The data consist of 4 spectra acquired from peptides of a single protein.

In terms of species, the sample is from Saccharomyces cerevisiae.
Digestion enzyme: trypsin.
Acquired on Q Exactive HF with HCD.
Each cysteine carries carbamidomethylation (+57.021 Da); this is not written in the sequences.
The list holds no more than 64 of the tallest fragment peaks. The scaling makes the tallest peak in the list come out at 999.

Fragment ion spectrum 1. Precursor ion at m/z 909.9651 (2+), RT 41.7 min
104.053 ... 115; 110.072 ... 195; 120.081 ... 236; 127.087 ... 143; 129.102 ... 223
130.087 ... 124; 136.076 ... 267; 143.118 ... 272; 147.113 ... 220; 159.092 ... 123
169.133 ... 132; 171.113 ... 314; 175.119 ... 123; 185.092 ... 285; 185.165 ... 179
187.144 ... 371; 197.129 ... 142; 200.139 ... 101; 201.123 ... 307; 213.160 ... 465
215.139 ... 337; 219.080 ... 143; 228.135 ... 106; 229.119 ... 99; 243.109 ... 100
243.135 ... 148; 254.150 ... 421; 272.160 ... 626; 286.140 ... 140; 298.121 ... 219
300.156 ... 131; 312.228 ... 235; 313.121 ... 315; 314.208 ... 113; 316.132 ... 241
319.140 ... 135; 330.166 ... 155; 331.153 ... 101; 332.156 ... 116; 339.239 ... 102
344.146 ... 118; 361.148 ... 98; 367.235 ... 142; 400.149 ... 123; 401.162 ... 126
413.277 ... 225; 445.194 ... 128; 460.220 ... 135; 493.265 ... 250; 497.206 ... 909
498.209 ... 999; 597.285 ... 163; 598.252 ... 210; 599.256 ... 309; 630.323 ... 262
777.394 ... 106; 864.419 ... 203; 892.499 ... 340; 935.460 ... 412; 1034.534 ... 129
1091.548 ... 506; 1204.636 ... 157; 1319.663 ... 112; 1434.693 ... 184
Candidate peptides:
- GLTIDDLGVASFHGTSTK (very high, 99%)
Peak annotations:
104.053 ... 115 <unknown>; 110.072 ... 195 <imm H>; 120.081 ... 236 <imm F>; 127.087 ... 143 <unknown>; 129.102 ... 223 <y1-H2O>
130.087 ... 124 <y1-NH3>; 136.076 ... 267 <unknown>; 143.118 ... 272 <a2>; 147.113 ... 220 <y1>; 159.092 ... 123 <unknown>
169.133 ... 132 <unknown>; 171.113 ... 314 <b2>; 175.119 ... 123 <unknown>; 185.092 ... 285 <unknown>; 185.165 ... 179 <unknown>
187.144 ... 371 <unknown>; 197.129 ... 142 <unknown>; 200.139 ... 101 <unknown>; 201.123 ... 307 <unknown>; 213.160 ... 465 <unknown>
215.139 ... 337 <unknown>; 219.080 ... 143 <unknown>; 228.135 ... 106 <int GVA>; 229.119 ... 99 <unknown>; 243.109 ... 100 <unknown>
243.135 ... 148 <unknown>; 254.150 ... 421 <b3-H2O>; 272.160 ... 626 <b3>; 286.140 ... 140 <int DLG>; 298.121 ... 219 <unknown>
300.156 ... 131 <unknown>; 312.228 ... 235 <unknown>; 313.121 ... 315 <unknown>; 314.208 ... 113 <unknown>; 316.132 ... 241 <unknown>
319.140 ... 135 <unknown>; 330.166 ... 155 <int TID>; 331.153 ... 101 <unknown>; 332.156 ... 116 <unknown>; 339.239 ... 102 <unknown>
344.146 ... 118 <int IDD>; 361.148 ... 98 <unknown>; 367.235 ... 142 <b4-H2O>; 400.149 ... 123 <unknown>; 401.162 ... 126 <unknown>
413.277 ... 225 <unknown>; 445.194 ... 128 <int TIDD>; 460.220 ... 135 <unknown>; 493.265 ... 250 <y5>; 497.206 ... 909 <unknown>
498.209 ... 999 <unknown>; 597.285 ... 163 <b6-H2O>; 598.252 ... 210 <unknown>; 599.256 ... 309 <unknown>; 630.323 ... 262 <y6>
777.394 ... 106 <y7>; 864.419 ... 203 <y8>; 892.499 ... 340 <unknown>; 935.460 ... 412 <y9>; 1034.534 ... 129 <y10>
1091.548 ... 506 <y11>; 1204.636 ... 157 <y12>; 1319.663 ... 112 <y13>; 1434.693 ... 184 <y14>

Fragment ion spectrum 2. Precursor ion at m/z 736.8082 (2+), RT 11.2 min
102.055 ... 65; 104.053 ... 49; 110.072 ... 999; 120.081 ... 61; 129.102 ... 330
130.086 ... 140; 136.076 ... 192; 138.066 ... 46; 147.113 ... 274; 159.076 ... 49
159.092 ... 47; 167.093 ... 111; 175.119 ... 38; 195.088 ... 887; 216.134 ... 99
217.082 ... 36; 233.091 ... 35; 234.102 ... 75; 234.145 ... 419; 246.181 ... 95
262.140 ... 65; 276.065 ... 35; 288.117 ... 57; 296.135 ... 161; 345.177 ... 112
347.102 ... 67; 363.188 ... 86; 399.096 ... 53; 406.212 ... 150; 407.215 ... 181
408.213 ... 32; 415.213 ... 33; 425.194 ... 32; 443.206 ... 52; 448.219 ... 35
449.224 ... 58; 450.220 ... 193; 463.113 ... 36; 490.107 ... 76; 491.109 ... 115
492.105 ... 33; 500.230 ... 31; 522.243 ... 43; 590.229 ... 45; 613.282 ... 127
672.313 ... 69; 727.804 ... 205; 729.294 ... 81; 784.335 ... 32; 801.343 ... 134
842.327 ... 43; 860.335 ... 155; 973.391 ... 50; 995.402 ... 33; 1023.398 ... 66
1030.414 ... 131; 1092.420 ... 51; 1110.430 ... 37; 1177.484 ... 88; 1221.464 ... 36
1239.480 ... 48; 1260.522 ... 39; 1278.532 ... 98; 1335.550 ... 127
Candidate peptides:
- HGTFGGDGMYSESK (very high, 99%)
Peak annotations:
102.055 ... 65 <imm E>; 104.053 ... 49 <imm M>; 110.072 ... 999 <imm H>; 120.081 ... 61 <imm F>; 129.102 ... 330 <y1-H2O>
130.086 ... 140 <y1-NH3>; 136.076 ... 192 <imm Y>; 138.066 ... 46 <unknown>; 147.113 ... 274 <y1>; 159.076 ... 49 <int GT>
159.092 ... 47 <unknown>; 167.093 ... 111 <a2>; 175.119 ... 38 <unknown>; 195.088 ... 887 <b2>; 216.134 ... 99 <y2-H2O>
217.082 ... 36 <int SE>; 233.091 ... 35 <unknown>; 234.102 ... 75 <unknown>; 234.145 ... 419 <y2>; 246.181 ... 95 <unknown>
262.140 ... 65 <unknown>; 276.065 ... 35 <unknown>; 288.117 ... 57 <unknown>; 296.135 ... 161 <b3>; 345.177 ... 112 <y3-H2O>
347.102 ... 67 <unknown>; 363.188 ... 86 <y3>; 399.096 ... 53 <unknown>; 406.212 ... 150 <unknown>; 407.215 ... 181 <unknown>
408.213 ... 32 <unknown>; 415.213 ... 33 <unknown>; 425.194 ... 32 <b4-H2O>; 443.206 ... 52 <b4>; 448.219 ... 35 <unknown>
449.224 ... 58 <unknown>; 450.220 ... 193 <y4>; 463.113 ... 36 <unknown>; 490.107 ... 76 <unknown>; 491.109 ... 115 <unknown>
492.105 ... 33 <unknown>; 500.230 ... 31 <b5>; 522.243 ... 43 <unknown>; 590.229 ... 45 <unknown>; 613.282 ... 127 <y5>
672.313 ... 69 <unknown>; 727.804 ... 205 <prec-H2O²⁺>; 729.294 ... 81 <b8>; 784.335 ... 32 <unknown>; 801.343 ... 134 <y7>
842.327 ... 43 <b9-H2O>; 860.335 ... 155 <b9>; 973.391 ... 50 <y9>; 995.402 ... 33 <a10>; 1023.398 ... 66 <b10>
1030.414 ... 131 <y10>; 1092.420 ... 51 <b11-H2O>; 1110.430 ... 37 <b11>; 1177.484 ... 88 <y11>; 1221.464 ... 36 <b12-H2O>
1239.480 ... 48 <b12>; 1260.522 ... 39 <y12-H2O>; 1278.532 ... 98 <y12>; 1335.550 ... 127 <y13>

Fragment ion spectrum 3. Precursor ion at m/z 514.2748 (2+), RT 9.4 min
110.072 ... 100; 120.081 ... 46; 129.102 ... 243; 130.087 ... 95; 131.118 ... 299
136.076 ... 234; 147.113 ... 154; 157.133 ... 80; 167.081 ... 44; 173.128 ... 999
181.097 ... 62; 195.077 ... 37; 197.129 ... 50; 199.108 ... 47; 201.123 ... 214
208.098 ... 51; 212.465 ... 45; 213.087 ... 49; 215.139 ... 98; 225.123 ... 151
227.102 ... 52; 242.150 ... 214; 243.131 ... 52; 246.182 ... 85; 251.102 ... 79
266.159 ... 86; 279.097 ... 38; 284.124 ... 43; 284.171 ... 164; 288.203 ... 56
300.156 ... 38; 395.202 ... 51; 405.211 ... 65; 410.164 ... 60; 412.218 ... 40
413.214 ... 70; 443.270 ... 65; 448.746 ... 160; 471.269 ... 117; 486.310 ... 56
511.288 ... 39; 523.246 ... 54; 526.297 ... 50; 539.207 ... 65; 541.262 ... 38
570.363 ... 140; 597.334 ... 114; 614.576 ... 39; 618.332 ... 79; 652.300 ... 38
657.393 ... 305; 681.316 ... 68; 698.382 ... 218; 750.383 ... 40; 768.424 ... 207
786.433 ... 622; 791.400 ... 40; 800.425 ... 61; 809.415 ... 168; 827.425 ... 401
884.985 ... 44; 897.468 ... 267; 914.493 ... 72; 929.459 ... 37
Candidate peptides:
- SIETALEHK (very high, 99%)
Peak annotations:
110.072 ... 100 <imm H>; 120.081 ... 46 <unknown>; 129.102 ... 243 <y1-H2O>; 130.087 ... 95 <y1-NH3>; 131.118 ... 299 <unknown>
136.076 ... 234 <unknown>; 147.113 ... 154 <y1>; 157.133 ... 80 <unknown>; 167.081 ... 44 <unknown>; 173.128 ... 999 <a2>
181.097 ... 62 <unknown>; 195.077 ... 37 <unknown>; 197.129 ... 50 <unknown>; 199.108 ... 47 <unknown>; 201.123 ... 214 <b2>
208.098 ... 51 <unknown>; 212.465 ... 45 <unknown>; 213.087 ... 49 <unknown>; 215.139 ... 98 <unknown>; 225.123 ... 151 <unknown>
227.102 ... 52 <unknown>; 242.150 ... 214 <unknown>; 243.131 ... 52 <unknown>; 246.182 ... 85 <unknown>; 251.102 ... 79 <unknown>
266.159 ... 86 <y2-H2O>; 279.097 ... 38 <unknown>; 284.124 ... 43 <unknown>; 284.171 ... 164 <y2>; 288.203 ... 56 <unknown>
300.156 ... 38 <unknown>; 395.202 ... 51 <y3-H2O>; 405.211 ... 65 <y7-H2O²⁺>; 410.164 ... 60 <unknown>; 412.218 ... 40 <unknown>
413.214 ... 70 <y3>; 443.270 ... 65 <unknown>; 448.746 ... 160 <unknown>; 471.269 ... 117 <unknown>; 486.310 ... 56 <unknown>
511.288 ... 39 <unknown>; 523.246 ... 54 <unknown>; 526.297 ... 50 <y4>; 539.207 ... 65 <unknown>; 541.262 ... 38 <unknown>
570.363 ... 140 <unknown>; 597.334 ... 114 <y5>; 614.576 ... 39 <unknown>; 618.332 ... 79 <unknown>; 652.300 ... 38 <unknown>
657.393 ... 305 <unknown>; 681.316 ... 68 <unknown>; 698.382 ... 218 <y6>; 750.383 ... 40 <unknown>; 768.424 ... 207 <unknown>
786.433 ... 622 <unknown>; 791.400 ... 40 <unknown>; 800.425 ... 61 <unknown>; 809.415 ... 168 <y7-H2O>; 827.425 ... 401 <y7>
884.985 ... 44 <unknown>; 897.468 ... 267 <unknown>; 914.493 ... 72 <unknown>; 929.459 ... 37 <unknown>

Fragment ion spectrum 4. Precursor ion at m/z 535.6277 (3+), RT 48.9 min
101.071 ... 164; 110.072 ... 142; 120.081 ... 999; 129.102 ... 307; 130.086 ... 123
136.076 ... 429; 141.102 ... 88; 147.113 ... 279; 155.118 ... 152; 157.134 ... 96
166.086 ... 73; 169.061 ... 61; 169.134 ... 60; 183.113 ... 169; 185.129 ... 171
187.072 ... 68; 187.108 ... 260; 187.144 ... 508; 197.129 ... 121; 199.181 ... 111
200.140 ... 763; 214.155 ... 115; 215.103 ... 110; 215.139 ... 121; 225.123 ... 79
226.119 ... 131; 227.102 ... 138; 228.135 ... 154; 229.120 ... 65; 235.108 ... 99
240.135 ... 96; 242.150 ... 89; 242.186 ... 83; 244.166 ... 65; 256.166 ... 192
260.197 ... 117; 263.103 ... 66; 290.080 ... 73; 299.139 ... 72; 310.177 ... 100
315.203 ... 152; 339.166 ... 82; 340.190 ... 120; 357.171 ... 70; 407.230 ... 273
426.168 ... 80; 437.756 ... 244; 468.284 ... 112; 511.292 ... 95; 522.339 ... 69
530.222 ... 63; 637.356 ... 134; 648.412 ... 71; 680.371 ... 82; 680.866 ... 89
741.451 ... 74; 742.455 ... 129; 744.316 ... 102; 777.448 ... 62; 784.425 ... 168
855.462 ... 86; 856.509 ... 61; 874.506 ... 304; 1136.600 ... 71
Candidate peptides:
- NIQLDFPELKPYK (very high, 99%)
Peak annotations:
101.071 ... 164 <imm Q>; 110.072 ... 142 <unknown>; 120.081 ... 999 <imm F>; 129.102 ... 307 <y1-H2O>; 130.086 ... 123 <y1-NH3>
136.076 ... 429 <imm Y>; 141.102 ... 88 <unknown>; 147.113 ... 279 <y1>; 155.118 ... 152 <unknown>; 157.134 ... 96 <unknown>
166.086 ... 73 <unknown>; 169.061 ... 61 <unknown>; 169.134 ... 60 <unknown>; 183.113 ... 169 <unknown>; 185.129 ... 171 <unknown>
187.072 ... 68 <unknown>; 187.108 ... 260 <unknown>; 187.144 ... 508 <unknown>; 197.129 ... 121 <unknown>; 199.181 ... 111 <unknown>
200.140 ... 763 <a2>; 214.155 ... 115 <int IQ-CO>; 215.103 ... 110 <unknown>; 215.139 ... 121 <unknown>; 225.123 ... 79 <unknown>
226.119 ... 131 <unknown>; 227.102 ... 138 <int PE>; 228.135 ... 154 <b2>; 229.120 ... 65 <int LD>; 235.108 ... 99 <int DF-CO>
240.135 ... 96 <unknown>; 242.150 ... 89 <int IQ>; 242.186 ... 83 <int LK>; 244.166 ... 65 <unknown>; 256.166 ... 192 <unknown>
260.197 ... 117 <unknown>; 263.103 ... 66 <int DF>; 290.080 ... 73 <unknown>; 299.139 ... 72 <unknown>; 310.177 ... 100 <y2>
315.203 ... 152 <unknown>; 339.166 ... 82 <b3-NH3>; 340.190 ... 120 <int PEL>; 357.171 ... 70 <unknown>; 407.230 ... 273 <y3>
426.168 ... 80 <unknown>; 437.756 ... 244 <y7²⁺>; 468.284 ... 112 <int PELK>; 511.292 ... 95 <y8²⁺>; 522.339 ... 69 <unknown>
530.222 ... 63 <unknown>; 637.356 ... 134 <unknown>; 648.412 ... 71 <y5>; 680.371 ... 82 <y11-H2O²⁺>; 680.866 ... 89 <y11-NH3²⁺>
741.451 ... 74 <unknown>; 742.455 ... 129 <unknown>; 744.316 ... 102 <unknown>; 777.448 ... 62 <y6>; 784.425 ... 168 <unknown>
855.462 ... 86 <unknown>; 856.509 ... 61 <unknown>; 874.506 ... 304 <y7>; 1136.600 ... 71 <y9>

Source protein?
Fatty acid synthase subunit alpha (FAS2, P19097).